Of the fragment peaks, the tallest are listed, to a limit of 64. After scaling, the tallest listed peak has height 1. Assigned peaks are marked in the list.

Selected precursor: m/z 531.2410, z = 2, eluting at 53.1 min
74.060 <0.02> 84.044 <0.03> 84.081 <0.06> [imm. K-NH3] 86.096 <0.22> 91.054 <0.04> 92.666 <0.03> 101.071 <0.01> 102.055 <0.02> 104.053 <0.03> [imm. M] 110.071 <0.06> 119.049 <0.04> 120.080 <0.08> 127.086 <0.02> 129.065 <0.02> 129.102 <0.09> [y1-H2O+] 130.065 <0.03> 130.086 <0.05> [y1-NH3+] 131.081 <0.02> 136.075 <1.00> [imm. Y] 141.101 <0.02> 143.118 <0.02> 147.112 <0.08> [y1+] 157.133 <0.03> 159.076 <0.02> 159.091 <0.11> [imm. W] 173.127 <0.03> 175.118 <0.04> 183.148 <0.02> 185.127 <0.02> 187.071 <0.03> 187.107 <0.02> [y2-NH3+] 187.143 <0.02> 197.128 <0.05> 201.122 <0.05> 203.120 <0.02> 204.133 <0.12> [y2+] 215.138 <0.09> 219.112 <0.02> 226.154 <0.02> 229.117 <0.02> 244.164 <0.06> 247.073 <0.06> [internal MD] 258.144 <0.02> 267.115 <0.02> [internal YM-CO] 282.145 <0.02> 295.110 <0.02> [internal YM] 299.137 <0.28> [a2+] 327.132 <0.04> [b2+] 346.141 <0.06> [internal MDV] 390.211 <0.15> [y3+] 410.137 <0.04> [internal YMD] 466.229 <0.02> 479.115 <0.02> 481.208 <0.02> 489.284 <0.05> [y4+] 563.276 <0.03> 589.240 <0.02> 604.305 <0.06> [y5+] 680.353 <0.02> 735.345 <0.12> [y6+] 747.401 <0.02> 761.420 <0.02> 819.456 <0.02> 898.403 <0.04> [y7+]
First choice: YYMDVWGK
Est. probability: 99%
Elemental formula: C51H68N10O13S | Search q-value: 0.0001 | Organism: Homo sapiens | Measured neutral mass: 1060.467 Da | Cleavage: one end was not made by the enzyme

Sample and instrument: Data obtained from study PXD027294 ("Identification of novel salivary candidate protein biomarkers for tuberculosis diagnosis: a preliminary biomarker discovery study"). Taxon: Homo sapiens. Saliva from people presenting with symptoms suggestive of tuberculosis was profiled by label-free shotgun proteomics to find candidate diagnostic protein biomarkers. Eleven confirmed TB cases were age-matched with eleven patients with other respiratory diseases, and pooled TB and non-TB samples were also run. Experimental condition: material: saliva. Protease: trypsin. Spectra from Q Exactive, fragmentation method HCD.